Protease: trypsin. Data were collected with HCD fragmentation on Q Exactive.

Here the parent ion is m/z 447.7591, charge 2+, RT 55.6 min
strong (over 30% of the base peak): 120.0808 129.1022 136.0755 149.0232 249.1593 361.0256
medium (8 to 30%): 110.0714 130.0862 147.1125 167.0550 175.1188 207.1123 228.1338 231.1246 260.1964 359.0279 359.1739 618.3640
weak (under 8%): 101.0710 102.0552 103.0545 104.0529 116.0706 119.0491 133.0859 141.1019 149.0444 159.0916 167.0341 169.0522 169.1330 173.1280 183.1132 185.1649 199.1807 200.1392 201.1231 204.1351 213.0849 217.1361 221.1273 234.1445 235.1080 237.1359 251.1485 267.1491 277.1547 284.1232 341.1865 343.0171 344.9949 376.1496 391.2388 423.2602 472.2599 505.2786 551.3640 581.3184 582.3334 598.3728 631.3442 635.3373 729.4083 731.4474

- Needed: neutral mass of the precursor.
  893.504 Da; that is (m/z − 1.00728) times 2.

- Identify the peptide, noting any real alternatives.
  YILNMIK (0.99)

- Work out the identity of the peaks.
  104.0529 (M immonium) | 129.1022 (y1-H2O) | 130.0862 (y1-NH3) | 136.0755 (Y immonium) | 147.1125 (y1) | 249.1593 (a2) | 260.1964 (y2) | 277.1547 (b2) | 359.1739 (int(LNM)) | 391.2388 (y3) | 472.2599 (int(ILNM)) | 505.2786 (y4) | 618.3640 (y5) | 731.4474 (y6)

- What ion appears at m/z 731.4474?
  The signal at m/z 731.4474 is annotated y6: the last 6 residues (ILNMIK), charge 1+.

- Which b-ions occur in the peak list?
  b2.

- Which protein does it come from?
  COP9 signalosome complex subunit 3 (CSN3, Q8SYG2), residues 353 to 359 (other genes whose proteins hold it: 1).